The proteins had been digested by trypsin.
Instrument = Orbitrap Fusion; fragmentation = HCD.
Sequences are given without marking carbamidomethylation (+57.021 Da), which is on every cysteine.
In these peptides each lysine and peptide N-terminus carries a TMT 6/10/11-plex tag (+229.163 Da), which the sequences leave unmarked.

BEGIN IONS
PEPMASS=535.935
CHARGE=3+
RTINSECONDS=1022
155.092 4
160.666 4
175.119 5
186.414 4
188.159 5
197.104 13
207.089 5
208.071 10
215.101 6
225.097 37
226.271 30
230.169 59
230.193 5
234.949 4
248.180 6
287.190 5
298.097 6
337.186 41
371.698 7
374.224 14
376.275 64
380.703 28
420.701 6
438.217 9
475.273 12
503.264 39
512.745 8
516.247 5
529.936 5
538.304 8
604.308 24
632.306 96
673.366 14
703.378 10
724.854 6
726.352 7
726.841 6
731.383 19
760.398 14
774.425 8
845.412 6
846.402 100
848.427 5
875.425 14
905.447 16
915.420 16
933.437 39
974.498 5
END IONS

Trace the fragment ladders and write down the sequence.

The precursor is at m/z 535.935, its charge is 3+, and its neutral mass is 1604.783 Da.

Take water plus a proton (19.018) as the start and read the y series from the C-terminus:
y1 376.275: +357.257 = K(+229.16)
y3 673.366: +297.091 = a gap (could be C(+57.02) + H, in either order)
y4 760.398: +87.032 = S
y5 875.425: +115.027 = D
y6 974.498: +99.073 = V
Subtract the last y ion from the whole peptide (MH+): 631.29 = a stretch of undetermined residues

We read the b series from the N-terminus, starting from a proton (1.007):
b1 287.190: +286.183 = G with the terminal +229.16
b2 374.224: +87.034 = S
b3 503.264: +129.040 = E
b4 632.306: +129.042 = E
b5 731.383: +99.077 = V
b6 846.402: +115.019 = D
b7 933.437: +87.035 = S
Mass difference, last b ion to MH+ minus H2O: 654.34 = a stretch of undetermined residues

These singly charged ions give only part of the sequence: GSEEVDS[297.091]K.

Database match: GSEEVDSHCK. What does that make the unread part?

297.091 = HC[Carbamidomethyl] (calculated 297.090)
The peptide's calculated mass is 1604.787 Da.

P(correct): 0.99
Fragment ions: y1 = 376.275, y3 = 673.366, y3^2+ = 337.186, y4 = 760.398, y4^2+ = 380.703, y5 = 875.425, y5^2+ = 438.217, y6 = 974.498, b1 = 287.190, b2 = 374.224, b3 = 503.264, b4 = 632.306, b5 = 731.383, b6 = 846.402, b7 = 933.437, y4-H2O^2+ = 371.698, b7-H2O = 915.420, a3 = 475.273, a5 = 703.378, a7 = 905.447, p-H2O^3+ = 529.936, internal-SH-CO = 197.104, internal-SH-H2O = 207.089, internal-VD = 215.101, internal-SH = 225.097, internal-HC = 298.097, cleaved tag = 230.169